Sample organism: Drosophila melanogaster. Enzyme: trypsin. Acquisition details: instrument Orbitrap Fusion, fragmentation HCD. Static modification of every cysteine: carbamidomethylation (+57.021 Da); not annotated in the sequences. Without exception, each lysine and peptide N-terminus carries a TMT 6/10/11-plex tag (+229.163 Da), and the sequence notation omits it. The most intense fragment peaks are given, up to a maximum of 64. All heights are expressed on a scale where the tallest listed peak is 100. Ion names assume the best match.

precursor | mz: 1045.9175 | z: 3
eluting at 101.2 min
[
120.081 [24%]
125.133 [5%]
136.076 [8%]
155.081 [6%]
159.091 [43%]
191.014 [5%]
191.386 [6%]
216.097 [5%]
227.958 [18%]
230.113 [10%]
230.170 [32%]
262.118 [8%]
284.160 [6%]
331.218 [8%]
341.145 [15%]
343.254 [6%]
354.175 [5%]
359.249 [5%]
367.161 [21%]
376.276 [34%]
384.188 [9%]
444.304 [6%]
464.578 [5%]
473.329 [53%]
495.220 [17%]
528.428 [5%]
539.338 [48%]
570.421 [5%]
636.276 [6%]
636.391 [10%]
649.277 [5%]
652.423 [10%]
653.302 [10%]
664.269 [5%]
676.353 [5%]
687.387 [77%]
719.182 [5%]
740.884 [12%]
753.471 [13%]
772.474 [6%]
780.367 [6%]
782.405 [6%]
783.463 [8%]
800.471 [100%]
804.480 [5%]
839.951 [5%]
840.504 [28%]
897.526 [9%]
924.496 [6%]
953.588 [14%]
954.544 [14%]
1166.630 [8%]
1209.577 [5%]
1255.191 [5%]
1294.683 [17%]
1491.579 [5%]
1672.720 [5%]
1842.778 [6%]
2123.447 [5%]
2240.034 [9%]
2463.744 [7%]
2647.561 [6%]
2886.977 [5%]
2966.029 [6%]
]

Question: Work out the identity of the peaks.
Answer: 376.28 -> y1+ +K | 539.34 -> y2+ +Y | 652.42 -> y3+ +L | 753.47 -> y4+ +T | 840.50 -> y5+ +S | 953.59 -> y6+ +L | 331.22 -> b1+ +T | 444.30 -> b2+ +I | 687.39 -> b4+ +QD | 800.47 -> b5+ +L | 897.53 -> b6+ +P | 954.54 -> b7+ +G | 1166.63 -> b9+ +PD | 1294.68 -> b10+ +Q | 359.25 -> y1-NH3+ | 772.47 -> a5+ | 155.08 -> internal-PG | 216.10 -> internal-NT | 230.11 -> internal-TQ | 262.12 -> internal-FN | 341.15 -> internal-PDQ | 367.16 -> internal-PGPD | 495.22 -> internal-PGPDQ | 120.08 -> immonium F | 136.08 -> immonium Y | 159.09 -> immonium W | 230.17 -> intact tag

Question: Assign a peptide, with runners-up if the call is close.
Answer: TIQDLPGPDQWVIFNTQLSTLYK (prob. 0.90)

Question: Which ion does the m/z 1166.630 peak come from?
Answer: Peak at m/z 1166.630, assigned b9+: the first 9 residues (TIQDLPGPD), charge 1+.

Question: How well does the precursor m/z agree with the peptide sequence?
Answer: The deviation from the calculated m/z of 1045.9092 is +7.9 ppm.

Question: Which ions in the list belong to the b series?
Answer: b1, b2, b4, b5, b6, b7, b9 and b10.

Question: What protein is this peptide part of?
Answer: Aminopeptidase (Q6IDH1), residues 572 to 594 (not unique: other genes encoding it, 1).